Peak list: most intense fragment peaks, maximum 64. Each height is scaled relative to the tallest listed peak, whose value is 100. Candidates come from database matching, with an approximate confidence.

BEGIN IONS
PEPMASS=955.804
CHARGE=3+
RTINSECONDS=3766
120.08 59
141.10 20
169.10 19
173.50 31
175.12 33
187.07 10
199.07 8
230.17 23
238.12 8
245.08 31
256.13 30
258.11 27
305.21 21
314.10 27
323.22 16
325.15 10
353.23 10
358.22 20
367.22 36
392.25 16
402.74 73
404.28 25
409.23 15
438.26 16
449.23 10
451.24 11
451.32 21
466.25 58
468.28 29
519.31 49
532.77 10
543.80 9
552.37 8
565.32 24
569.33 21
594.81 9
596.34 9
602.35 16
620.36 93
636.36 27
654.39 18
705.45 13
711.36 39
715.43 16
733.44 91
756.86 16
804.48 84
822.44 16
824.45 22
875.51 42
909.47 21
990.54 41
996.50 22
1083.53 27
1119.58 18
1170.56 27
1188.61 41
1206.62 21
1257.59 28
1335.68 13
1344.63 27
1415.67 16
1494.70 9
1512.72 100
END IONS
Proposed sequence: (tmtpro)-VDTIAADESFPASSSSSSWAVGPHR
Confidence: 0.99
Not ruled out: n/a
Modified residues: a TMTpro tag on the N-terminus
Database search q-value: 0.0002
Protein: Ephrin type-B receptor 6 (Ephb6, P0C0K7)
Precursor neutral mass: 2864.390 Da
Assigned peaks: 120.08 immonium F | 141.10 int PA-CO | 169.10 int PA | 175.12 y1 | 187.07 int AD | 238.12 int PAS-H2O | 245.08 int DE | 256.13 int PAS | 258.11 int AAD | 305.21 intact tag | 404.28 b1 | 409.23 y3 | 449.23 y4-NH3 | 466.25 y4 | 519.31 b2 | 565.32 y5 | 602.35 b3-H2O | 620.36 b3 | 636.36 y6 | 705.45 a4 | 715.43 b4-H2O | 733.44 b4 | 756.86 y15 2+ | 804.48 b5 | 822.44 y7 | 875.51 b6 | 909.47 y8 | 990.54 b7 | 996.50 y9 | 1083.53 y10 | 1119.58 b8 | 1170.56 y11 | 1188.61 b9-H2O | 1206.62 b9 | 1257.59 y12 | 1335.68 b10-H2O | 1344.63 y13 | 1415.67 y14 | 1494.70 y15-H2O | 1512.72 y15

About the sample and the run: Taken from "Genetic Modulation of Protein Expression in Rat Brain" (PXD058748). The sample was obtained from Rattus norvegicus. Conditions of this sample: material: whole brain. Cleaved with trypsin. Instrument: Orbitrap Fusion, HCD.